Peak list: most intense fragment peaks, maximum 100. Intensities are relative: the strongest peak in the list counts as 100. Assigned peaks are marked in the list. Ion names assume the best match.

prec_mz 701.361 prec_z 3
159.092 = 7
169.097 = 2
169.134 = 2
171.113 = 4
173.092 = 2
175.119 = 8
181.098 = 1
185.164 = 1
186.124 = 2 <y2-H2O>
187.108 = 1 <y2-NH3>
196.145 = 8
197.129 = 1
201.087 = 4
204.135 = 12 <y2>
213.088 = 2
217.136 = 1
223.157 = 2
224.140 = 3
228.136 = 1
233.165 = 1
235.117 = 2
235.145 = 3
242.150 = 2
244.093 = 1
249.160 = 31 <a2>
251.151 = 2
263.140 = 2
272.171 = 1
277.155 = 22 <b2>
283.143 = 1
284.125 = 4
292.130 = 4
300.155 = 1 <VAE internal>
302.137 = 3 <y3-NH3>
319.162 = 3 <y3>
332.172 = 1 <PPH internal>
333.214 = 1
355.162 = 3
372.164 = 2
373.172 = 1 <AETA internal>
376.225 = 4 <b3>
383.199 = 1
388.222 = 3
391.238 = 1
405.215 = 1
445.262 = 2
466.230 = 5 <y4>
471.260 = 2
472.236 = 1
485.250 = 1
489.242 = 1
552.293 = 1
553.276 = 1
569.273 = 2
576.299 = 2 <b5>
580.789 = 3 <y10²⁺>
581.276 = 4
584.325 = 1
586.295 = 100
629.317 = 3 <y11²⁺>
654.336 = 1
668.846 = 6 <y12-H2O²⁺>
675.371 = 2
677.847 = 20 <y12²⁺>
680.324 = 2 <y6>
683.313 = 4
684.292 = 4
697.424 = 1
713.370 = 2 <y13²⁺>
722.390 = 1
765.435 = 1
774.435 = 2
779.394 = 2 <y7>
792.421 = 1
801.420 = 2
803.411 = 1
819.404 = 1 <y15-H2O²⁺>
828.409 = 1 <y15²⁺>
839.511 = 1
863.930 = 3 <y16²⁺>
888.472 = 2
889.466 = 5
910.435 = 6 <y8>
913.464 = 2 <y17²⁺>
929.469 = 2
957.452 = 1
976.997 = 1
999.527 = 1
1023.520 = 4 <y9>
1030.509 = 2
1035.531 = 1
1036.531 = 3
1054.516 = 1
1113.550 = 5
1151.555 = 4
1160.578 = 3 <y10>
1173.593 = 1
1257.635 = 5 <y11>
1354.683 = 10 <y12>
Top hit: LYVAETAPPHIMVVDFDGK
P(correct): 0.99
Elemental formula: C97H148N22O28S | Theoretical neutral mass: 2101.0554 Da | Intensity explained: 40% | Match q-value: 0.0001 | Order taken from the database: L1-Y2, V14-D15, G18-K19

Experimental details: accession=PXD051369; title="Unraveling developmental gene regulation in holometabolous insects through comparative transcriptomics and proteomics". Organism of origin: Bombyx mori. The peptides come from proteins digested with trypsin. Mass spectrometer: Orbitrap Exploris 480. Fragmentation method: HCD.